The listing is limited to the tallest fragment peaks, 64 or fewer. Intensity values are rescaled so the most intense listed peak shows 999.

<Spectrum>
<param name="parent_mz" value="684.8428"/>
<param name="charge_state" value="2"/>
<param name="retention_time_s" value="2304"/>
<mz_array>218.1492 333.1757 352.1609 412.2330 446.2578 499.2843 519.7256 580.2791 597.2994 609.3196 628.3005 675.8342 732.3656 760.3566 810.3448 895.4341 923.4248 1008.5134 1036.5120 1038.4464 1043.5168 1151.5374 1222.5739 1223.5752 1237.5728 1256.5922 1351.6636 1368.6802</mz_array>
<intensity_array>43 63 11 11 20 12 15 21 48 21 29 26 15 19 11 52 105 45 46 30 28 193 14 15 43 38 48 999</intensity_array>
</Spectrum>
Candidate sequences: {"LPDRDYYLDAK": "secure, 99%"}
Elemental formula: C62H93N15O20
Theoretical neutral mass: 1367.6721 Da
Matched intensity: 92%
Bond coverage: 8 of 10
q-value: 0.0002
From protein: Zinc metalloprotease (CCNA_03619, A0A0H3CCN8)
Residues: 213-223
Organism: Caulobacter vibrioides
Termini: one end was not made by the enzyme
Residues whose order the peaks leave open: P2-D3, R4-D5
Peak labels:
218.1492 → y(2)
333.1757 → y(3)
446.2578 → y(4)
580.2791 → b(5)-NH3
597.2994 → b(5)
609.3196 → y(5)
628.3005 → y(10)++
675.8342 → parent-H2O++
732.3656 → a(6)
760.3566 → b(6)
810.3448 → internal PDRDYY
895.4341 → a(7)
923.4248 → b(7)
1008.5134 → a(8)
1036.5120 → b(8)
1043.5168 → y(8)
1151.5374 → b(9)
1222.5739 → b(10)
1223.5752 → b(10) M+1
1237.5728 → y(10)-H2O
1368.6802 → parent

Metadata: The specimen is from Caulobacter vibrioides NA1000. Recorded for this sample: strain: NA1000; material: whole cells. Proteolysis was carried out with trypsin. Data acquired on timsTOF Pro.